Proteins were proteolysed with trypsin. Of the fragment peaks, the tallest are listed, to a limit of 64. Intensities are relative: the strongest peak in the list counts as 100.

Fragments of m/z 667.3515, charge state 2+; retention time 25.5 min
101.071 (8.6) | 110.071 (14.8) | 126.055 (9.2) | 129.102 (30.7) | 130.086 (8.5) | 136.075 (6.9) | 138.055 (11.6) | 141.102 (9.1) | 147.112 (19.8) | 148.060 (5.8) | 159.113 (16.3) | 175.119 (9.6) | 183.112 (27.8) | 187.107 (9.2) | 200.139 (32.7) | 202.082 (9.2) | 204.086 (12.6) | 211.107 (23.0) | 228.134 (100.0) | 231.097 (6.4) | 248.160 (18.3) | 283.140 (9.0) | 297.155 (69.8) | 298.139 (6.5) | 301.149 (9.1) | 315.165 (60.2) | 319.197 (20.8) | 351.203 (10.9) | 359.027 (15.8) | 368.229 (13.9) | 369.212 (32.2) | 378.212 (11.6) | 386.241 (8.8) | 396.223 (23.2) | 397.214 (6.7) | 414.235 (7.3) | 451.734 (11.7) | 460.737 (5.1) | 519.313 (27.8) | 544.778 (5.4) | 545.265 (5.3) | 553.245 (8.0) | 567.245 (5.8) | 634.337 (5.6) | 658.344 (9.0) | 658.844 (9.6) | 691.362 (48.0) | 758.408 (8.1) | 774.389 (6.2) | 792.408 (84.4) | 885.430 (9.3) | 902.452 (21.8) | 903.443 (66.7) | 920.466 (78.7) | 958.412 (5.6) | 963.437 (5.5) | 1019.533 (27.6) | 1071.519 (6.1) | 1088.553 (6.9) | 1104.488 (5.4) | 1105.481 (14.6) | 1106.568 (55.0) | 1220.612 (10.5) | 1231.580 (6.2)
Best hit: LNSVQTGDSLATK
Confidence: 0.99
Chemical formula: C55H96N16O22
Share of listed intensity explained: 77%
Bond coverage: 11 of 12
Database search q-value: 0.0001
Ions assigned:
- 228.134: b2
- 792.408: y8
- 920.466: y9
- 297.155: b3-H2O
- 903.443: y9-NH3
- 315.165: b3
- 1106.568: y11
- 691.362: y7
- 200.139: a2
- 129.102: y1-H2O
- 519.313: y5
- 1019.533: y10
- 396.223: b4-H2O
- 211.107: b2-NH3
- 902.452: y9-H2O
- 319.197: y3
- 147.112: y1
- 248.160: y2
- 159.113: internal-SV-CO
- 451.734: y9-H2O++
- 1220.612: y12
- 658.844: precursor-H2O++ 13C
- 202.082: internal-NS
- 187.107: internal-SV
- 301.149: internal-NSV
- 658.344: precursor-H2O++
- 283.140: internal-NSV-H2O
- 386.241: a4
- 101.071: immonium Q
- 130.086: y1-NH3
- 414.235: b4
- 1088.553: y11-H2O
- 298.139: b3-NH3
- 634.337: y6
- 544.778: y11-H2O++
- 460.737: y9++